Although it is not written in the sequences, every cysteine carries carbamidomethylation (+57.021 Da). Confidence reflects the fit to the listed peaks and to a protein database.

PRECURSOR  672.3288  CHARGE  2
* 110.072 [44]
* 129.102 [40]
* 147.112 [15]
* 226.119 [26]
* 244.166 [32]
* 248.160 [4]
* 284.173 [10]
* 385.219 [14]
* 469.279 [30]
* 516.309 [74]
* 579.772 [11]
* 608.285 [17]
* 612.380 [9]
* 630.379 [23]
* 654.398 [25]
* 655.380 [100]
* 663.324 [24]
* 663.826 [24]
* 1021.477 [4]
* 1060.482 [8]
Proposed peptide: KGHDYQVMTHK
Reliability: 99%
Could also be: n/a
Modifications: none | Monoisotopic mass: 1342.6452 Da | Explained intensity: 40% | Bond coverage: 6 of 10 | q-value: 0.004 | From protein: gamma-glutamyl-gamma-aminobutyrate hydrolase (PP_3598, Q88GW9) | Protein's organism: Pseudomonas putida | Neutral mass: 1342.643 Da | Residues the ladder does not order: D4-M8
Peaks accounted for: {"147.112": "y1", "284.173": "y2", "385.219": "y3", "1021.477": "y8", "579.772": "y9 2+", "608.285": "y10 2+", "1060.482": "b9", "129.102": "y1-H2O", "663.324": "prec-H2O 2+", "663.826": "prec-NH3 2+", "110.072": "immonium H"}

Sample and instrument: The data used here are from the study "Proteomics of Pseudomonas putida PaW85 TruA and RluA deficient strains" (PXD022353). organism=Pseudomonas putida KT2440. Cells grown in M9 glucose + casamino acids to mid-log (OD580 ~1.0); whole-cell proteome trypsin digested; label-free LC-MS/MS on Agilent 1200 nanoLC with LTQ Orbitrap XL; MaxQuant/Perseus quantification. Conditions of this sample: strain: PaW85 (KT2440 isogenic); material: whole cells; genotype: truA deletion; medium: M9 glucose + casamino acids; time: mid-log phase. Peptides were generated by digestion with trypsin. Instrument | LTQ Orbitrap XL.